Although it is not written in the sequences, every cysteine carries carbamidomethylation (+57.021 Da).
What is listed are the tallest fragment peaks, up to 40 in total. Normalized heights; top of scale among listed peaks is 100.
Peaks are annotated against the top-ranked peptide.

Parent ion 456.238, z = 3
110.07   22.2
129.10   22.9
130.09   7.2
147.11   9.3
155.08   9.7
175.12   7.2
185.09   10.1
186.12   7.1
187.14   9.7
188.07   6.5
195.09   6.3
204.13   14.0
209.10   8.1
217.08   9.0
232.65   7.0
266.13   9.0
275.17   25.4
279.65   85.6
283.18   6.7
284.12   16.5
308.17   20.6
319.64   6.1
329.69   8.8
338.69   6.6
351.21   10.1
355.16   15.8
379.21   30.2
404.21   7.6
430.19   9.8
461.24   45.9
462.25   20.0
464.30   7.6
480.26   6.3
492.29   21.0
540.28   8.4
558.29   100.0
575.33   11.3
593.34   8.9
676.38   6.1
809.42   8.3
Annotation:
147.11,y1 +K
204.13,y2 +G
275.17,y3 +A
404.21,y4 +E
461.24,y5 +G
558.29,y6 +P
279.65,y6(2+)
308.17,b3 +LGH
379.21,b4 +A
492.29,b5 +L
593.34,b6 +T
809.42,b8 +TD
129.10,y1-H2O
130.09,y1-NH3
186.12,y2-H2O
540.28,y6-H2O
575.33,b6-H2O
676.38,b7-H2O
338.69,b7-H2O(2+)
351.21,a4
464.30,a5
155.08,int PG
195.09,int GH
209.10,int HA
217.08,int TD
266.13,int GHA
284.12,int PGE
355.16,int PGEA
110.07,immonium H
Assignment: LGHALTTDPGEAGK 99%
Modifications: none | Elemental formula: C58H95N17O21 | Share of listed intensity explained: 85% | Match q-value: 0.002 | Order taken from the database: L1-H3, T7-D8

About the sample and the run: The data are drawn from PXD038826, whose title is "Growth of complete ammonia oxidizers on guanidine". The sample material stems from Candidatus Nitrospira inopinata. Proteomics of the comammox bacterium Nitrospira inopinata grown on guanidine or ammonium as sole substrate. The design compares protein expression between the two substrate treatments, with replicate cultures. Proteolysis was carried out with trypsin. Acquired on Q Exactive HF with HCD.